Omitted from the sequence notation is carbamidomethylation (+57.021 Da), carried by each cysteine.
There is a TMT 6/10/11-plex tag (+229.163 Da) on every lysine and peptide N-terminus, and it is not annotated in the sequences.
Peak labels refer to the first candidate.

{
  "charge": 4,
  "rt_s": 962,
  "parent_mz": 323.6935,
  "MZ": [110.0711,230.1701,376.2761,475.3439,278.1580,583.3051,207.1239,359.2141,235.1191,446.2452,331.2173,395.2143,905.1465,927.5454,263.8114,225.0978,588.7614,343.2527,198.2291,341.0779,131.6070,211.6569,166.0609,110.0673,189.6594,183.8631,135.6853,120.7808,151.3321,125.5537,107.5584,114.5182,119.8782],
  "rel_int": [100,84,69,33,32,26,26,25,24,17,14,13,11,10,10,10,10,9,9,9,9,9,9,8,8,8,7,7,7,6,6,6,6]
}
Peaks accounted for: [(110.0711, "immonium H"), (207.1239, "int. HP-CO"), (225.0978, "int. SH"), (230.1701, "whole tag"), (235.1191, "int. HP"), (331.2173, "a1"), (359.2141, "b1"), (376.2761, "y1"), (446.2452, "b2"), (475.3439, "y2"), (583.3051, "b3")]
Likeliest peptide: ESHPHVK [98%]
Modified residues: only the fixed ones; Formula: C52[13C]8H96N14[15N]2O15; Monoisotopic mass: 1290.7450 Da; Mass error: -0.1 ppm; Explained intensity: 67%; Source protein: Perilipin (PLIN3, A0ABI8AS21); Residues: 57-63; Protein's organism: Felis catus; Observed mass: 1290.745 Da; Residues whose order the peaks leave open: P4-H5

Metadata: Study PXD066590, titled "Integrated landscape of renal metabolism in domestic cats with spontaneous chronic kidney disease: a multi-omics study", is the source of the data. Organism of origin: Felis catus. The sample: material: kidney medulla. Digestion protease: trypsin. Acquisition instrument: Orbitrap Fusion Lumos.